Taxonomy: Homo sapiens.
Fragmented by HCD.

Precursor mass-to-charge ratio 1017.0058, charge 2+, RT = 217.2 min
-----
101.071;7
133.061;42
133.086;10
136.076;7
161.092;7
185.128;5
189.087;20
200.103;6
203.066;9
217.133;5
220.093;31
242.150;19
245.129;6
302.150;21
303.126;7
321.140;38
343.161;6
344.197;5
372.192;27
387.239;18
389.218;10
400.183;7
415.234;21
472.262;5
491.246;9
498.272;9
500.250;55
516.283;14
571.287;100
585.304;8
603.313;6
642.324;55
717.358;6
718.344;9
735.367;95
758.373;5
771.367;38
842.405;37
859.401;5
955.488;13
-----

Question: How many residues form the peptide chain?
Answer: 19 residues in total.

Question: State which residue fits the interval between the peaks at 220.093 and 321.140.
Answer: Difference 101.047, in line with threonine (T) (residue mass 101.048).

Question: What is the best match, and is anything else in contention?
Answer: (pyro)-QFLQAAEAIDDIPFGITSN
Match probability: 0.90

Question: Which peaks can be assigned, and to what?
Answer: 571.287 b5, 735.367 y7, 642.324 b6, 500.250 b4, 133.061 y1, 321.140 y3, 771.367 b7, 842.405 b8, 220.093 y2, 372.192 b3, 415.234 internal IPFG, 302.150 internal PFG, 189.087 internal TS, 242.150 internal LQ, 516.283 internal PFGIT, 955.488 b9, 389.218 internal FLQ, 203.066 y2-NH3, 718.344 y7-NH3, 491.246 y5, 101.071 immonium Q, 303.126 y3-H2O, 161.092 internal TS-CO, 400.183 internal QAAE, 343.161 internal AAEA, 200.103 internal QA, 245.129 internal PF, 603.313 internal PFGITS, 717.358 y7-H2O, 344.197 a3, 185.128 internal AI, 217.133 internal PF-CO

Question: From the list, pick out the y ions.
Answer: y1, y2, y3, y5 and y7.

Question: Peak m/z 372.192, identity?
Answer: The peak at m/z 372.192 belongs to b3, i.e. the first 3 residues (QFL), charge 1+.

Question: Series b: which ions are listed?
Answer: b3, b4, b5, b6, b7, b8 and b9.

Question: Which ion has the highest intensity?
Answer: The signal at m/z 571.287 corresponds to b5, namely the first 5 residues (QFLQA), charge 1+.